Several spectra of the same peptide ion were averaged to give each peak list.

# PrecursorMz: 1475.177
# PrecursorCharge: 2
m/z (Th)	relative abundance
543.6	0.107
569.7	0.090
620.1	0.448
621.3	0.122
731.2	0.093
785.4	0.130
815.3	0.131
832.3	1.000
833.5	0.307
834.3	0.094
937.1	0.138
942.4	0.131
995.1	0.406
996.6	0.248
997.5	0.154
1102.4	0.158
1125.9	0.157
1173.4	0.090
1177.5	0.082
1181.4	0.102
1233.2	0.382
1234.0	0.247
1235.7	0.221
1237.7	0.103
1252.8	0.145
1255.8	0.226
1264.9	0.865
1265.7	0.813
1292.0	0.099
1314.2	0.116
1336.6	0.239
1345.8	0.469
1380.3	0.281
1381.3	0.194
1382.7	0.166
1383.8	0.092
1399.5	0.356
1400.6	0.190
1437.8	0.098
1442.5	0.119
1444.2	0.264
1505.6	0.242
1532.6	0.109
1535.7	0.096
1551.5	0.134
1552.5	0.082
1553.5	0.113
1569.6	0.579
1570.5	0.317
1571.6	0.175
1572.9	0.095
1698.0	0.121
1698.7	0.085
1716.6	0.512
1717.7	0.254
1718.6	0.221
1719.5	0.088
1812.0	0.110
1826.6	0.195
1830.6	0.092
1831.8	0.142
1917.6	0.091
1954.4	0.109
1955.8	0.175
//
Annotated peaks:
mz,ion
620.1,y(5)
785.4,y(13)++
815.3,y(7)-NH3
832.3,y(7)
995.1,y(8)
1102.4,b(10)-H2O
1233.2,b(11)
1234.0,b(11) 13C
1264.9,y(22)++
1399.5,y(11)
1400.6,y(11) 13C
1532.6,b(14)-H2O
1551.5,y(13)-H2O
1552.5,y(13)-H2O 13C
1569.6,y(13)
1570.5,y(13) 13C
1698.7,y(14)-H2O
1716.6,y(14)
1717.7,y(14) 13C
Peptide candidates:
- FLC(cam)PAIM(ox)SPSLFGLM(ox)QEYPDEQTSR, probability 0.90
Chemical formula: C129H197N31O42S3; Matched intensity: 46%; Protein's organism: Rattus norvegicus; Residues the ladder does not order: F1-C3, P4-L11, G13-L14, M15-E17, P19-D20, E21-R25

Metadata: organism=Rattus norvegicus. The experiment used CID for fragmentation. The fragment scans are low resolution (about ±0.5 m/z).